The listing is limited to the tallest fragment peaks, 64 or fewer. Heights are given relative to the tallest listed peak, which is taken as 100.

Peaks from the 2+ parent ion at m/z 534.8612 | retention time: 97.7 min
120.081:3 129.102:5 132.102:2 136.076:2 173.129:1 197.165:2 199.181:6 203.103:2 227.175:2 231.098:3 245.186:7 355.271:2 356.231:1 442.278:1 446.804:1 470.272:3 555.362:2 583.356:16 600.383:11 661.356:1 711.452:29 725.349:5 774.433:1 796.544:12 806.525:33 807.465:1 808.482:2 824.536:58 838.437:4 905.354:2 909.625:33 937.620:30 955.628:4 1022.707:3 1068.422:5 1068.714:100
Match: REAILKLIL (good)
PTMs: none
Error: +1.1 ppm
Intensity explained: 84%
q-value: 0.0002
Protein match: Outer mitochondrial transmembrane helix translocase (ATAD1, Q8NBU5)
Species: Homo sapiens
Fragment annotation: y1 132.102, y2-H2O 227.175, y2 245.186, internal ILK 355.271, b6++ 356.231, a4 442.278, b4 470.272, a5 555.362, b5 583.356, b6 711.452, a7 796.544, b7-H2O 806.525, b7 824.536, a8 909.625, b8 937.620, precursor 1068.714

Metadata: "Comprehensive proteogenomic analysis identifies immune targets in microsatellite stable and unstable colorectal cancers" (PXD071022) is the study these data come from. The sample derives from Homo sapiens. Sample details: material: primary tumor tissue (colon); clinical group: colorectal adenocarcinoma; extract: HLA class I peptides (W6/32 immunoprecipitation). Sample preparation did not include digestion with a protease. Note that the instrument was Orbitrap Ascend.